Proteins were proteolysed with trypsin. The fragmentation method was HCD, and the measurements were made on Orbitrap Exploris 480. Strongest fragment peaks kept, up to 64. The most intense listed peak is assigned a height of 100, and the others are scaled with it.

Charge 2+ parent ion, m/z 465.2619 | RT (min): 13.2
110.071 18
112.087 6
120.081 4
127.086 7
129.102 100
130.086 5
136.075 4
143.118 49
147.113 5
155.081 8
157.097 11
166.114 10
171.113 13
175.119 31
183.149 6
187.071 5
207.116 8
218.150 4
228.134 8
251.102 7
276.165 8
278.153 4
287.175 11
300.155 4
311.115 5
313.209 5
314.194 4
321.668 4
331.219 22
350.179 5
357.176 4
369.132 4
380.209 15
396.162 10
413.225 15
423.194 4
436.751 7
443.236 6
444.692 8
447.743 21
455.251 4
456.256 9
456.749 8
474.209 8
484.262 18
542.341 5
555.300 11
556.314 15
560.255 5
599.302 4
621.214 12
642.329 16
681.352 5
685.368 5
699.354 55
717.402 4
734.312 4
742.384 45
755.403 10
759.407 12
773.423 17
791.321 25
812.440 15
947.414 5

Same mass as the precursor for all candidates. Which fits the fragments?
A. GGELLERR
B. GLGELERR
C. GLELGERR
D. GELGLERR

Answer: B (GLGELERR). Matches among the b and y ions: 7 for A, 11 for B, 9 for C and 9 for D.

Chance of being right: 0.99
Peak labels:
143.118	a2
742.384	y6-NH3
175.119	y1
331.219	y2
380.209	y6(2+)
556.314	y4-NH3
171.113	b2
759.407	y6
287.175	y4(2+)
755.403	b7
456.256	prec-H2O(2+)
228.134	b3
456.749	prec-NH3(2+)
436.751	y7(2+)
112.087	immonium R-NH3
443.236	y3-NH3
685.368	y5-NH3
313.209	y2-H2O
357.176	b4
599.302	b6
300.155	internal LGE
314.194	y2-NH3
Likely also present: GVCQHHDLGPLGSAAHTR/4 at m/z 464.73, with b2 157.097, y2 276.165, y3 413.225, y4 484.262, y5 555.300, y6 642.329, y7 699.354, y8 812.440, b9 947.414